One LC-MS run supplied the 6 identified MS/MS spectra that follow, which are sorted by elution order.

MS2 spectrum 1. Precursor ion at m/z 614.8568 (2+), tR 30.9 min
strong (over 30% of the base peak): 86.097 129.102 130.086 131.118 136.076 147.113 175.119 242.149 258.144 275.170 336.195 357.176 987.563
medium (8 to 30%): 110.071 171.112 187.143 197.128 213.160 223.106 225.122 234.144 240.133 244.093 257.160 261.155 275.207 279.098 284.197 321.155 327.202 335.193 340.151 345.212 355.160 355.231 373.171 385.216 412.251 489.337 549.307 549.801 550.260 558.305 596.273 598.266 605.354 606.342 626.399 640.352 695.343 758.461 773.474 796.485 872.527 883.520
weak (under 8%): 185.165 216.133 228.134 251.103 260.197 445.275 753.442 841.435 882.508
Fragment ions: immonium L/I 86.097 | immonium H 110.071 | y(1)-H2O 129.102 | y(1)-NH3 130.086 | y(1) 147.113 | b(2)-NH3 225.122 | b(2) 242.149 | y(2) 275.207 | b(3)-NH3 340.151 | b(3) 357.176 | y(4) 489.337 | y(9)-H2O 2+ 549.307 | y(9)-NH3 2+ 549.801 | y(9) 2+ 558.305 | prec-NH3 2+ 606.342 | y(5) 626.399 | y(6) 773.474 | b(7) 841.435 | y(7) 872.527 | y(8) 987.563
Match: LQDVFHTIKK
Probability: 99%
Modifications: none; Chemical formula: C57H93N15O15; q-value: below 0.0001

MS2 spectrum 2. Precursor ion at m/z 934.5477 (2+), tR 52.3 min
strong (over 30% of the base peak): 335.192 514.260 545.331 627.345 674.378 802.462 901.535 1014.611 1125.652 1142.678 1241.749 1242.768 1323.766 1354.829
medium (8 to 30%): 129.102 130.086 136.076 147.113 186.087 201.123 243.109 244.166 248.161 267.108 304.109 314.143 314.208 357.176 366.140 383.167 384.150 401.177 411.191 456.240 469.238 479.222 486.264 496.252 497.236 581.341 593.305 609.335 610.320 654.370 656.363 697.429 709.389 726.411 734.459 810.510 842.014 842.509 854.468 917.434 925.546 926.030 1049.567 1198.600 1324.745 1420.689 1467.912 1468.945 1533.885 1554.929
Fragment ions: y(1)-H2O 129.102 | y(1)-NH3 130.086 | y(1) 147.113 | b(2) 186.087 | int. SL 201.123 | int. NQ 243.109 | y(2) 248.161 | b(3) 314.143 | int. SLL 314.208 | y(3) 335.192 | b(4)-H2O 383.167 | b(4)-NH3 384.150 | b(4) 401.177 | a(5) 486.264 | b(5)-H2O 496.252 | b(5)-NH3 497.236 | b(5) 514.260 | y(5) 545.331 | b(6)-H2O 609.335 | b(6)-NH3 610.320 | b(6) 627.345 | y(6)-H2O 656.363 | y(6) 674.378 | b(7)-NH3 709.389 | b(7) 726.411 | y(13) 2+ 734.459 | y(7) 802.462 | y(15) 2+ 842.014 | y(15) 2+ isotope 842.509 | b(8) 854.468 | y(8) 901.535 | prec-H2O 2+ 925.546 | prec-NH3 2+ 926.030 | y(9) 1014.611 | y(10)-NH3 1125.652 | y(10) 1142.678 | y(11) 1241.749 | b(12) 1323.766 | y(12) 1354.829 | y(13) 1467.912 | b(14) 1533.885 | y(14) 1554.929
Match: ANQSLLVQIVKEPISTK
Probability: 99%
Modifications: none; Chemical formula: C83H146N22O26; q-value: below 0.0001

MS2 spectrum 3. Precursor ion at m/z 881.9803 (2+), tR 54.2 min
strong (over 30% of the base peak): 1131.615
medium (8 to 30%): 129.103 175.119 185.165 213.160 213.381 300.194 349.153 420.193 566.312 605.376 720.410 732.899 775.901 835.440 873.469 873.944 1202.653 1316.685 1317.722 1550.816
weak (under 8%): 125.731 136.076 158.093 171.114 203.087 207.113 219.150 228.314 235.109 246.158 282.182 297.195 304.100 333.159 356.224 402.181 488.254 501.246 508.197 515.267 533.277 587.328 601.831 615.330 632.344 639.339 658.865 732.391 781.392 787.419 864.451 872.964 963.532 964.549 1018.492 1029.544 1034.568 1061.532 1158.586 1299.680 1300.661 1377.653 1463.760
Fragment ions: y(1)-NH3 158.093 | int. VA 171.114 | y(1) 175.119 | a(2) 185.165 | int. SF-CO 207.113 | b(2) 213.160 | int. SF 235.109 | y(2) 246.158 | b(3)-H2O 282.182 | int. PAK 297.195 | b(3) 300.194 | int. FNA 333.159 | int. SFN 349.153 | y(10) 2+ 566.312 | y(11) 2+ 601.831 | y(5) 605.376 | b(6) 632.344 | y(6) 720.410 | y(13) 2+ 732.391 | y(13) 2+ isotope 732.899 | y(14) 2+ 775.901 | y(7) 835.440 | prec-H2O 2+ 872.964 | prec-NH3 2+ 873.469 | y(8) 963.532 | y(9) 1034.568 | y(10) 1131.615 | b(11) 1158.586 | y(11) 1202.653 | y(12)-NH3 1299.680 | y(12) 1316.685 | y(13) 1463.760 | y(14) 1550.816
Match: LVSFNAPAKDDFLVAR
Probability: 99%
Modifications: none; Chemical formula: C81H127N21O23; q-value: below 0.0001; Protein: Homogentisate 1,2-dioxygenase (SAMN05192540_0562, A0A1H4JUI8); Residues: 76-91

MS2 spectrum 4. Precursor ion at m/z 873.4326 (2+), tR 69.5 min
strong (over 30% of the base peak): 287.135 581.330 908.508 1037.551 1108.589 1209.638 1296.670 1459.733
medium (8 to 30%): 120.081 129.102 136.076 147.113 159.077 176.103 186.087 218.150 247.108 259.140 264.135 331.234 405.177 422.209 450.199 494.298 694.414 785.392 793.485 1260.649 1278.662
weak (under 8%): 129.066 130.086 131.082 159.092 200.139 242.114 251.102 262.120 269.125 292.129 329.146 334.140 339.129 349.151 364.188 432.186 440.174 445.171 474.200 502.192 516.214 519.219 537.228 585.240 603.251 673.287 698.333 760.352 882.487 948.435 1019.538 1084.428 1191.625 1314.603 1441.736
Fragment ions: y(1)-H2O 129.102 | y(1)-NH3 130.086 | a(2) 131.082 | immonium Y 136.076 | y(1) 147.113 | b(2) 159.077 | int. GQ 186.087 | y(2)-H2O 200.139 | y(2) 218.150 | int. YS 251.102 | a(3) 259.140 | int. QY-CO 264.135 | b(3)-H2O 269.125 | b(3) 287.135 | int. QY 292.129 | y(3) 331.234 | int. GQY 349.151 | int. LSY 364.188 | b(4)-H2O 432.186 | b(4) 450.199 | y(4) 494.298 | b(5)-H2O 519.219 | b(5) 537.228 | y(5) 581.330 | y(6) 694.414 | y(14)-H2O 2+ 785.392 | y(7) 793.485 | y(8) 908.508 | y(9)-H2O 1019.538 | y(9) 1037.551 | y(10) 1108.589 | y(11)-H2O 1191.625 | y(11) 1209.638 | y(12)-H2O 1278.662 | y(12) 1296.670 | y(13) 1459.733
Match: TGQYSTAEDVLSYLAK
Probability: 99%
Modifications: none; Chemical formula: C77H120N18O28; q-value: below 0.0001; Protein: DNA polymerase I (polA, A0A223V314); Residues: 620-635

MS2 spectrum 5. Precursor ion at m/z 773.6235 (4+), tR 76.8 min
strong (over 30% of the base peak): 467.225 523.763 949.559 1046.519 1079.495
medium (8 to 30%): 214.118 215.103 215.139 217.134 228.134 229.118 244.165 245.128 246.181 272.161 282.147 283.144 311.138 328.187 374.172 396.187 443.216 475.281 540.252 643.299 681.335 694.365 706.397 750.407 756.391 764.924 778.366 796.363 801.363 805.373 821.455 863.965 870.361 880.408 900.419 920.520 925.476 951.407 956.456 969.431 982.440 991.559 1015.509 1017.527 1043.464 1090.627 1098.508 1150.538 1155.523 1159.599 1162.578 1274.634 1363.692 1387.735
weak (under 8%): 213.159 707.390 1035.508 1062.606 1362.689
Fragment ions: y(2) 246.181 | int. DVI 328.187 | int. DVID 443.216 | y(9) 2+ 523.763 | y(12) 2+ 694.365 | b(16)-H2O 2+ 900.419 | y(16) 2+ 925.476 | y(9) 1046.519 | b(9) 1098.508 | b(10) 1155.523 | y(10) 1159.599 | y(11) 1274.634 | y(12) 1387.735
Match: AIVWHDDNFGSTFDVIDIPEDMKAEVK
Probability: 90%
Modifications: none; Chemical formula: C139H207N33O45S; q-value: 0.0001; Protein: Elongation factor G (fusA, A0A1H4N8W1); Residues: 194-220

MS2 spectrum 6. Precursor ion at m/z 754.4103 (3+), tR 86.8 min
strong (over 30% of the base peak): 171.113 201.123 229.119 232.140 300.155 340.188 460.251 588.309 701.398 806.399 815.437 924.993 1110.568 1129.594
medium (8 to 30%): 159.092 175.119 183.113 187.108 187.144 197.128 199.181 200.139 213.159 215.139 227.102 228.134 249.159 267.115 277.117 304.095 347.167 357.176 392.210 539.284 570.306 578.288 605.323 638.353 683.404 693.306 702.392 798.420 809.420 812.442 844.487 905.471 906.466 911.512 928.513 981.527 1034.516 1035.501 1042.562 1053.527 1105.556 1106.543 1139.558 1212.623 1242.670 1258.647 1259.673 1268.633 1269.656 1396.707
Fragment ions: b(2) 171.113 | b(3) 300.155 | int. EIP 340.188 | y(4) 392.210 | y(5) 539.284 | y(6) 638.353 | b(14) 2+ 812.442 | y(16) 2+ 924.993 | y(17) 2+ 981.527 | y(10) 1139.558 | y(11) 1268.633 | y(12) 1396.707
Match: GLEIPELIKEMEQIVFSGTK
Probability: 90%
Modifications: none; Chemical formula: C102H169N23O32S; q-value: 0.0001

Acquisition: Sample origin: Maribacter sp. MAR_2009_72. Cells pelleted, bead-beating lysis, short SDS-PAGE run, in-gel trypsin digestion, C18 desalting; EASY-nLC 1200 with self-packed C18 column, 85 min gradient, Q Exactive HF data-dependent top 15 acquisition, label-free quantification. Sample conditions: strain: MAR_2009_72 (DSM 29384); material: cells; medium: HaHa_100V with 0.3 g/L casamino acids; treatment: galactose; dose: 2 g/L; time: harvest at OD600 0.25. The digest was prepared with trypsin. The mass spectrometer used was Q Exactive HF, with HCD as the fragmentation method.